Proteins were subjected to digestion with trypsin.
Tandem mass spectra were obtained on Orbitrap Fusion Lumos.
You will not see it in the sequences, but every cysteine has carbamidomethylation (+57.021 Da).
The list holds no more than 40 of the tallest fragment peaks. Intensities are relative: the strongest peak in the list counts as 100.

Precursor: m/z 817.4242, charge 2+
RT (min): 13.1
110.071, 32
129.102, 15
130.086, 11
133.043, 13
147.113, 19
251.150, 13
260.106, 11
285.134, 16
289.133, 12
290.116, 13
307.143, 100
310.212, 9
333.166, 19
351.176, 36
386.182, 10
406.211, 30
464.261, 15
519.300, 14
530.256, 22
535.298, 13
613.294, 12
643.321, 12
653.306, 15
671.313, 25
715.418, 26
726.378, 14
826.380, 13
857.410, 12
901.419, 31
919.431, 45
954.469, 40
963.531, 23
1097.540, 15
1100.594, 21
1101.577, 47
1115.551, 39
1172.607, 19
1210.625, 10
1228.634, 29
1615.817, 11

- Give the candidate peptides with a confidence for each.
  EGISFHFTPVLVCK
Reliability: 99%
Also possible: nothing close

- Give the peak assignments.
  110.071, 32 imm(H)
129.102, 15 y(1)-H2O
130.086, 11 y(1)-NH3
133.043, 13 imm(C(cam))
147.113, 19 y(1)
251.150, 13 unknown
260.106, 11 internal VC
285.134, 16 internal FH
289.133, 12 y(2)-H2O
290.116, 13 y(2)-NH3
307.143, 100 y(2)
310.212, 9 internal PVL
333.166, 19 unknown
351.176, 36 unknown
386.182, 10 internal HFT
406.211, 30 y(3)
464.261, 15 unknown
519.300, 14 y(4)
530.256, 22 unknown
535.298, 13 unknown
613.294, 12 unknown
643.321, 12 a(6)
653.306, 15 b(6)-H2O
671.313, 25 b(6)
715.418, 26 y(6)
726.378, 14 unknown
826.380, 13 unknown
857.410, 12 unknown
901.419, 31 b(8)-H2O
919.431, 45 b(8)
954.469, 40 unknown
963.531, 23 y(8)
1097.540, 15 b(10)-H2O
1100.594, 21 y(9)
1101.577, 47 unknown
1115.551, 39 b(10)
1172.607, 19 unknown
1210.625, 10 b(11)-H2O
1228.634, 29 b(11)
1615.817, 11 unknown

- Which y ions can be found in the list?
  y1, y2, y3, y4, y6, y8 and y9.

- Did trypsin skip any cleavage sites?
  No, none.

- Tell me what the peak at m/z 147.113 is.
  What appears at m/z 147.113 is y(1), namely the last residue (K), charge 1+.

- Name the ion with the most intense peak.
  m/z 307.143 is due to y(2), that is, the last 2 residues (CK), charge 1+.